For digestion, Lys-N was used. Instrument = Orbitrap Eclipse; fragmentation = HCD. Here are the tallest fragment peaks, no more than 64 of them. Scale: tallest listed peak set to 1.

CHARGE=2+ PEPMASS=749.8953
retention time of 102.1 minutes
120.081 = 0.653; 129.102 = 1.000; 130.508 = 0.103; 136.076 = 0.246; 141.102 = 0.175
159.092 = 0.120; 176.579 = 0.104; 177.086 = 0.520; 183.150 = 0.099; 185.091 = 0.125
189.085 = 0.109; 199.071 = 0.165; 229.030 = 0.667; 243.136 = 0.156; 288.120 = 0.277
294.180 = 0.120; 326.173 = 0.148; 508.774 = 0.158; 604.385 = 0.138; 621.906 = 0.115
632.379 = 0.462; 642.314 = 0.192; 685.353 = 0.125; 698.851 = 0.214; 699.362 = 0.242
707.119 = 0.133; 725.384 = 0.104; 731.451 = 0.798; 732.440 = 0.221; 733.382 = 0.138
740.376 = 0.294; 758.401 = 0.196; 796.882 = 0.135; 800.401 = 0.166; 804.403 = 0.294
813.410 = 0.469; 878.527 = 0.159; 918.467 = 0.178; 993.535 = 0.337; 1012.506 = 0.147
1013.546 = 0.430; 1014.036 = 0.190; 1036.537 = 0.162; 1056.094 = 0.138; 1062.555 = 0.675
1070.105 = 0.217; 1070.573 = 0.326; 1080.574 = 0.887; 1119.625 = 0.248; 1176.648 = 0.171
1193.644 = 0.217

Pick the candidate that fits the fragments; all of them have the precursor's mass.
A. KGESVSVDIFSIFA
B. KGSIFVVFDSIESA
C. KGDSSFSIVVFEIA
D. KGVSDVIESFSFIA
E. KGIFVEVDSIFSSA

Candidate B, KGSIFVVFDSIESA. Number of matched b and y ions: 1 for A, 7 for B, 0 for C, 1 for D and 1 for E.

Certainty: 99%
Peak identities:
* 177.086 = y2
* 632.379 = b6
* 731.451 = b7
* 878.527 = b8
* 993.535 = b9
* 1080.574 = b10
* 1193.644 = b11
* 288.120 = y3-18
* 1062.555 = b10-18
* 1176.648 = b11-17
* 604.385 = a6
* 120.081 = imm. F